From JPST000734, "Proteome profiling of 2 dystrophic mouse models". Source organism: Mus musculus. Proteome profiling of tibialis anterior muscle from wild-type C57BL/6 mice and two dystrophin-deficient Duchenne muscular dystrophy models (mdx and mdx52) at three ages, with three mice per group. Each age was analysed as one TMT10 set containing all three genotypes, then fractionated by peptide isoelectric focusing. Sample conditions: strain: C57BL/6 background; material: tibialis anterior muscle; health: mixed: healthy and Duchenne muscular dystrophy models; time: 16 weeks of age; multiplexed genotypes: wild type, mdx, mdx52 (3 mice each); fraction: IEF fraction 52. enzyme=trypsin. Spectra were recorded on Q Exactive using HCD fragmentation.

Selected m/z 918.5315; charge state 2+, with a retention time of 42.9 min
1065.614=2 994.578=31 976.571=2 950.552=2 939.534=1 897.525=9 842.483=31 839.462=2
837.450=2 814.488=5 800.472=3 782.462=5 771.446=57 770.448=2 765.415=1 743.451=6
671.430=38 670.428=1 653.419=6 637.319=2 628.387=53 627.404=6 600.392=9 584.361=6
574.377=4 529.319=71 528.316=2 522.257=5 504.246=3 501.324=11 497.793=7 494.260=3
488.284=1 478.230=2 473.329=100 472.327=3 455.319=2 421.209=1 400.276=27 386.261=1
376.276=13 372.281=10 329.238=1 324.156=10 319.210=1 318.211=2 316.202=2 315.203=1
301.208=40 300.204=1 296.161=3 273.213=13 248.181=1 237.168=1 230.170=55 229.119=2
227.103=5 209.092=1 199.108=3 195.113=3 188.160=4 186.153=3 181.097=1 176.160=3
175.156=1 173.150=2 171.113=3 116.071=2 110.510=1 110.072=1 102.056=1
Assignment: (tmt)-AVEVE(me)APPEPTPK(tmt) (good, 90%)
Elemental formula: C78[13C]8H140N16[15N]2O25; Precursor mass error: +2.1 ppm; Intensity explained: 91%; Protein: Titin (Ttn, A2ASS6); Residues: 12775-12787; Protein's organism: Mus musculus; Stretches of unproven order: none
Interpreted peaks: 473.329 y2 | 529.319 b3 | 771.446 b5 | 230.170 cleaved tag | 628.387 b4 | 301.208 b1 | 671.430 y4 | 994.578 y7 | 842.483 b6 | 400.276 b2 | 376.276 y1 | 273.213 a1 | 501.324 a3 | 324.156 PPE internal | 372.281 a2 | 600.392 a4 | 897.525 y6 | 497.793 y7(2+) | 743.451 a5 | 653.419 y4-H2O | 227.103 PE internal | 522.257 PPEPT internal | 782.462 y5-H2O | 814.488 a6 | 574.377 y3 | 195.113 PP internal | 199.108 PT internal | 171.113 PT-CO internal | 800.472 y5 | 296.161 PTP internal | 1065.614 y8 | 976.571 y7-H2O | 229.119 VE internal | 455.319 y2-H2O | 102.056 imm. E | 209.092 PE-H2O internal | 421.209 PPEP internal | 181.097 PT-H2O internal | 939.534 b7